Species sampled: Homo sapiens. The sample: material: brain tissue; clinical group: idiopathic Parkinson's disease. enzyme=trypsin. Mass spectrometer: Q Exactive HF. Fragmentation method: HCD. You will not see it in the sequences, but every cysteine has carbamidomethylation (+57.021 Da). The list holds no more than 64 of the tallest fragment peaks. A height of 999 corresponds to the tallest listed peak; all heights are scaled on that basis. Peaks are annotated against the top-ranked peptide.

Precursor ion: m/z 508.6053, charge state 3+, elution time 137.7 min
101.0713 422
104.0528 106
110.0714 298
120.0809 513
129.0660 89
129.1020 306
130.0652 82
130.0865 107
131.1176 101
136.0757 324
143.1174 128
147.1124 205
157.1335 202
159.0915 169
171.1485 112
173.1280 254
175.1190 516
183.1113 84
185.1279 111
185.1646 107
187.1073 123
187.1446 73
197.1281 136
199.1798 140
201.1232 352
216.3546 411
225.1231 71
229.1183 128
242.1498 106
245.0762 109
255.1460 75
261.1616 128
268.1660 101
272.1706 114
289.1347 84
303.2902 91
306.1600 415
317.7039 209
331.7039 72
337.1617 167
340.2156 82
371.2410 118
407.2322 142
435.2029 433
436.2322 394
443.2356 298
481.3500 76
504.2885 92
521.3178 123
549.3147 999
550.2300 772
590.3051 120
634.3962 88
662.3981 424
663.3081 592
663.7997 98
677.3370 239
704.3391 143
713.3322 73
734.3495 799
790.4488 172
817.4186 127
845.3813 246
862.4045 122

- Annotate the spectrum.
  175.1190 -> y1, 306.1600 -> y2, 435.2029 -> y3, 550.2300 -> y4, 663.3081 -> y5, 734.3495 -> y6, 862.4045 -> y7, 337.1617 -> b4, 436.2322 -> b5, 549.3147 -> b6, 662.3981 -> b7, 331.7039 -> b7++, 790.4488 -> b8, 289.1347 -> y2-NH3, 845.3813 -> y7-NH3, 521.3178 -> a6, 157.1335 -> int. AL-CO, 185.1279 -> int. AL, 201.1232 -> int. LD-CO, 229.1183 -> int. LD, 242.1498 -> int. LQ, 245.0762 -> int. DE, 101.0713 -> imm Q, 104.0528 -> imm M, 110.0714 -> imm H

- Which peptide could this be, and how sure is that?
  AAHGVLLQALDEMR
Assignment confidence: 99%